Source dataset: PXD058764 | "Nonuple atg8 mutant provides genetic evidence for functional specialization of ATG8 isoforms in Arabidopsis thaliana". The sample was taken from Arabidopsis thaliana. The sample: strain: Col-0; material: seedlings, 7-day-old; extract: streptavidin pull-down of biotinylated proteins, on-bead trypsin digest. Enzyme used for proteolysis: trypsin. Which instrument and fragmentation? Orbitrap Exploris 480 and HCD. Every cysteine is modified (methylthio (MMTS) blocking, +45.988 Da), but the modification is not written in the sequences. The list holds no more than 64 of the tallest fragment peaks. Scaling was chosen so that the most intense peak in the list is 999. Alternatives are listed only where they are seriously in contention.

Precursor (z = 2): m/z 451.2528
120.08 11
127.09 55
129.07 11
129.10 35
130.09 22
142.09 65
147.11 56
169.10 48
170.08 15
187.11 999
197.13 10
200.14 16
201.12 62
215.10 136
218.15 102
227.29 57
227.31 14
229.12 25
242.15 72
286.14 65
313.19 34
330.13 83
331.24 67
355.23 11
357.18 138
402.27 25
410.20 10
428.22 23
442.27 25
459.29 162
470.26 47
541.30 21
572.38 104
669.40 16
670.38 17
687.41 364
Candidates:
#1 DVDIGALAK | very high, 99%
Mods: none
Intensity explained: 88%
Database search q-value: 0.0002
Neutral mass: 900.491 Da
Residues whose order the peaks leave open: D1-V2
Labelled peaks:
- y1 +K, 147.11
- y2 +A, 218.15
- y3 +L, 331.24
- y4 +A, 402.27
- y5 +G, 459.29
- y6 +I, 572.38
- y7 +D, 687.41
- b2 +DV, 215.10
- b3 +D, 330.13
- y1-H2O, 129.10
- y1-NH3, 130.09
- y2-H2O, 200.14
- y2-NH3, 201.12
- y5-NH3, 442.27
- y7-H2O, 669.40
- y7-NH3, 670.38
- a2, 187.11
- internal GA, 129.07
- internal DI, 229.12
- internal IGA, 242.15
- internal DIG, 286.14
- internal GALA, 313.19
- internal IGAL, 355.23
- internal DIGA, 357.18